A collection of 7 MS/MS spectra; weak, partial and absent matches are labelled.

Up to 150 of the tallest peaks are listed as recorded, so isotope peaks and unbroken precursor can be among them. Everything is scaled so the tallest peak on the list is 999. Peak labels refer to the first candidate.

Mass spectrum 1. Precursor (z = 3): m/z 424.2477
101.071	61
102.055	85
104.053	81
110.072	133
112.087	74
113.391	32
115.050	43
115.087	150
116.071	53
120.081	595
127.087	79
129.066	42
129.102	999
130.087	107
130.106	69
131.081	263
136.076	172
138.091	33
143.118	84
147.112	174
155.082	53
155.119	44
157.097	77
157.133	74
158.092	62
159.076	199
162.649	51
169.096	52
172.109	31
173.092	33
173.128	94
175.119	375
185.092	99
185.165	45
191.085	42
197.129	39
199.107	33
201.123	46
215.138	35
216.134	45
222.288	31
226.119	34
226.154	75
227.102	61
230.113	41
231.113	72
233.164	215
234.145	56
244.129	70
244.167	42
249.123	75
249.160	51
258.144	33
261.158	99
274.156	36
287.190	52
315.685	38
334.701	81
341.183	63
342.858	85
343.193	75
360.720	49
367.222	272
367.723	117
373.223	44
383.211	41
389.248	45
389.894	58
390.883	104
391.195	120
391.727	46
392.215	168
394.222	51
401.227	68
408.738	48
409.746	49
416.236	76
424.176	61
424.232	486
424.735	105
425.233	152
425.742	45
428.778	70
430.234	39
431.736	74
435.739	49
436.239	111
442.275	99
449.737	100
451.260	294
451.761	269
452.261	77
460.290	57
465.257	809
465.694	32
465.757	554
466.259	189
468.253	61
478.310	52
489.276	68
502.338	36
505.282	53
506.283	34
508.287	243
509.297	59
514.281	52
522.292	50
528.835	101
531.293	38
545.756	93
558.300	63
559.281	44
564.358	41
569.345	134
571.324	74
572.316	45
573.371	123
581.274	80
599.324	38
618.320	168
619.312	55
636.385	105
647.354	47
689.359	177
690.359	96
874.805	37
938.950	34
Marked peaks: nothing assigned
Suggested sequence: unassigned

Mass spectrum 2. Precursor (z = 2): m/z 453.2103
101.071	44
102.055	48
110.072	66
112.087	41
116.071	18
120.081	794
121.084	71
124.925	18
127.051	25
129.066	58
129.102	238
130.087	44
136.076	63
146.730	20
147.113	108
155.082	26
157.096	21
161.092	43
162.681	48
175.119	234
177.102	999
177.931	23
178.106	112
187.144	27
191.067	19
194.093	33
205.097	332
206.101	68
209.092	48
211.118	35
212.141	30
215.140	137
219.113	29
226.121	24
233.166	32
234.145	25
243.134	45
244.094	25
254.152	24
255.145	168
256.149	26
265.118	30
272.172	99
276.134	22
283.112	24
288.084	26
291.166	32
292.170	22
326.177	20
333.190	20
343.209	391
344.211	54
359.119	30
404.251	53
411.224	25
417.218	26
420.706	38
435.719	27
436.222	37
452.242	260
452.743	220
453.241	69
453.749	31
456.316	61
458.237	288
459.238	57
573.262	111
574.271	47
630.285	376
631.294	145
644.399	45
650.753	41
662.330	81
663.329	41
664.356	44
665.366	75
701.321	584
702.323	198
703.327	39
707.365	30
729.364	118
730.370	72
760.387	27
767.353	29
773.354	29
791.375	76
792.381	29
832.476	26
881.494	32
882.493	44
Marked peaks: nothing assigned
Suggested sequence: no confident match

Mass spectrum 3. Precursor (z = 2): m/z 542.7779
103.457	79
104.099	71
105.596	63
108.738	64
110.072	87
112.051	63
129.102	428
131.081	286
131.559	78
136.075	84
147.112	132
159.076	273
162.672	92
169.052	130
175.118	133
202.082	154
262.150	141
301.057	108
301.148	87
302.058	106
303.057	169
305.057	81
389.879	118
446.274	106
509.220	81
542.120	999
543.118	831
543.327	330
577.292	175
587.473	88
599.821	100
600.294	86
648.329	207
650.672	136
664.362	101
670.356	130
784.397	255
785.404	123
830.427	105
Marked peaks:
y1 +R	175.118
y4 +TIG	446.274
y6 +SH	670.356
y7 +N	784.397
b2 +NS	202.082
b3 +V	301.148
Imm-H	110.072
y7 M+1	785.404
Suggested sequence: NSVNSHTIGR
P(correct): 0.80
Other contenders: none found

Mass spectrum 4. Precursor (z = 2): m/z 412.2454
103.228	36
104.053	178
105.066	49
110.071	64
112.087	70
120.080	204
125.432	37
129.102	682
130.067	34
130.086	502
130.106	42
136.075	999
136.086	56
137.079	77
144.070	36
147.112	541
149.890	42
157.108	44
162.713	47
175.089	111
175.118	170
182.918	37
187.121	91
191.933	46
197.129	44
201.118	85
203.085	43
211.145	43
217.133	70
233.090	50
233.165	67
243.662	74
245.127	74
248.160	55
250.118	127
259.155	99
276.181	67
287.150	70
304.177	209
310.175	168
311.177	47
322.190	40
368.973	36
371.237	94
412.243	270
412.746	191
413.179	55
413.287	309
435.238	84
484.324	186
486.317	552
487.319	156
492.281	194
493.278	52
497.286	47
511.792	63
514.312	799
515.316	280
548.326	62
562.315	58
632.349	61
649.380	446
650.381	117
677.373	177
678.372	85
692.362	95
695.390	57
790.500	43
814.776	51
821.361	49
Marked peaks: nothing assigned
Suggested sequence: unassigned

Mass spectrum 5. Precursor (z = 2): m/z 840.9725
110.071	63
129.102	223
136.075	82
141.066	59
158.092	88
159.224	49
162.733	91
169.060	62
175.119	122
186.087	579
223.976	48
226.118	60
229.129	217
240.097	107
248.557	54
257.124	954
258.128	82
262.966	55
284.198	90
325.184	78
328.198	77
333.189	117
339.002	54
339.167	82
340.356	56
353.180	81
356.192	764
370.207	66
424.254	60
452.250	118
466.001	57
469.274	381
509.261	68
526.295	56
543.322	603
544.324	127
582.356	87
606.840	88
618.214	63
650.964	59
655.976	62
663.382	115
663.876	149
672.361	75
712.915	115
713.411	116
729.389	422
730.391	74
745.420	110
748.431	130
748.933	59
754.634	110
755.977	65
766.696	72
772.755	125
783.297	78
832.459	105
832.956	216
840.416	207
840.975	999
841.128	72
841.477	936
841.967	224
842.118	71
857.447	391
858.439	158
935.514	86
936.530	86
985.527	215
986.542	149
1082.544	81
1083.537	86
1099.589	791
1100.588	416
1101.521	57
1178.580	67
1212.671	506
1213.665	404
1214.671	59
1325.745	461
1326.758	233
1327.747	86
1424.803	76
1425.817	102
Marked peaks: nothing assigned
Suggested sequence: unidentified

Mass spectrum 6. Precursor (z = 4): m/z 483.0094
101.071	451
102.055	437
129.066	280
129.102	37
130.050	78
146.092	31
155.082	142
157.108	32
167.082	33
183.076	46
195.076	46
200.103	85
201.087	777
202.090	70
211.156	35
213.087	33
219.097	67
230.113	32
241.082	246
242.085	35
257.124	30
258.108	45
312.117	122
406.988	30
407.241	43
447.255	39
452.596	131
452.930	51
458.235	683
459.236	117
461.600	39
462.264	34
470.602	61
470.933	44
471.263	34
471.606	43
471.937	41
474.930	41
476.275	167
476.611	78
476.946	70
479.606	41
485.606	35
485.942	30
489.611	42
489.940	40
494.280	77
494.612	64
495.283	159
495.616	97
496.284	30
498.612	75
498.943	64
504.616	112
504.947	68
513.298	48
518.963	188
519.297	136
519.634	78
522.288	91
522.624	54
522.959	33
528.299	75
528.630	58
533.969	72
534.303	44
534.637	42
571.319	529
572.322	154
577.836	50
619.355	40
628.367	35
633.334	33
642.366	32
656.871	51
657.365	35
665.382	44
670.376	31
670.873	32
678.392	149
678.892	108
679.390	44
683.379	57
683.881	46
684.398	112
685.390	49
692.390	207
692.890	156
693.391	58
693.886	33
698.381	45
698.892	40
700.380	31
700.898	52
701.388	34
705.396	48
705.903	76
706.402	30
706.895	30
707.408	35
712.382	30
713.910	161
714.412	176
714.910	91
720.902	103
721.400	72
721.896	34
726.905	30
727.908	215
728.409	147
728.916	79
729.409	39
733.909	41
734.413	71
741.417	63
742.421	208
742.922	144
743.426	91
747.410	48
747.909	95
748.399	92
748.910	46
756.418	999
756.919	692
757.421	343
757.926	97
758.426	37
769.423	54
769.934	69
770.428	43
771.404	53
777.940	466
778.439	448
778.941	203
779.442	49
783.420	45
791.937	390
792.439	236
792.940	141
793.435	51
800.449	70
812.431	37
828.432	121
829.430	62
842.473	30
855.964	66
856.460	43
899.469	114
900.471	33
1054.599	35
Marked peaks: nothing assigned
Suggested sequence: unknown

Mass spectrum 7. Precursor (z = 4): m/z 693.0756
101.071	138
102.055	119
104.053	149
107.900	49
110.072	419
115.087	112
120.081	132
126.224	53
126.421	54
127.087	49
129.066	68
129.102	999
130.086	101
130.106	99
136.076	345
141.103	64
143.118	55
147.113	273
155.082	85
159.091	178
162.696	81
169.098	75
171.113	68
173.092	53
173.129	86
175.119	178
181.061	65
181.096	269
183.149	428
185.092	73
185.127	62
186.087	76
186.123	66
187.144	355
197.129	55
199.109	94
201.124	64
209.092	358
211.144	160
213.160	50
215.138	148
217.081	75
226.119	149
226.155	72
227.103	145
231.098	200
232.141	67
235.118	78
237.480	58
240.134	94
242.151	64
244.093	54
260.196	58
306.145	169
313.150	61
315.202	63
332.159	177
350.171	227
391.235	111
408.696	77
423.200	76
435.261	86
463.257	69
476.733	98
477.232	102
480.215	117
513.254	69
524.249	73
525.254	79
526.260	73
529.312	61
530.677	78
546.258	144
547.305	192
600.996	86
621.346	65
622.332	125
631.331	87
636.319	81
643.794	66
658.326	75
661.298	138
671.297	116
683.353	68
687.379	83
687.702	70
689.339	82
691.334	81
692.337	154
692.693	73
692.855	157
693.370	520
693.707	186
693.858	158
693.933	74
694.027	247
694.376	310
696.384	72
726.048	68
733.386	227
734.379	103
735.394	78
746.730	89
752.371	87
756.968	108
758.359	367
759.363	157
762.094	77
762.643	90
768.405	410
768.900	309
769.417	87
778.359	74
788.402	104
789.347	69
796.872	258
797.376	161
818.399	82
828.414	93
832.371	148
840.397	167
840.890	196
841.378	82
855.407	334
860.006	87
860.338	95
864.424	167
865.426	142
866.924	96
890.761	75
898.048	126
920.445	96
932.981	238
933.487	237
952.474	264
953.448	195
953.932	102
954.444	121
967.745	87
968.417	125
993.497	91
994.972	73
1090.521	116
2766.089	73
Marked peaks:
y1 +K	147.113
y2 +I	260.196
y5 +SEA	547.305
y6 +W	733.386
y7 +M	864.424
y9 +PE	1090.521
b2 +TD	217.081
b15²⁺	796.872
b16²⁺ +S	840.397
b18²⁺ +PE	953.448
y1-H2O	129.102
y1-NH3	130.086
Imm-E	102.055
Imm-M	104.053
Imm-H	110.072
Imm-W	159.091
y1-H2O M+1	130.106
b15²⁺ M+1	797.376
y7 M+1	865.426
Suggested sequence: TDDVHAKDNTRPGANSPEMWSEAIK
P(correct): 0.90
Other contenders: none found

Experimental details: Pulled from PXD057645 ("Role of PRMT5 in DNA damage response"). This sample is of Homo sapiens origin. The study examines PRMT5, a symmetric arginine dimethyltransferase, and its interacting nuclear and mitochondrial proteins in human cells, and evaluates arginine methylation of these partners. Digestion was done with trypsin. Instrument used: Orbitrap Exploris 240. Fragmentation used: HCD.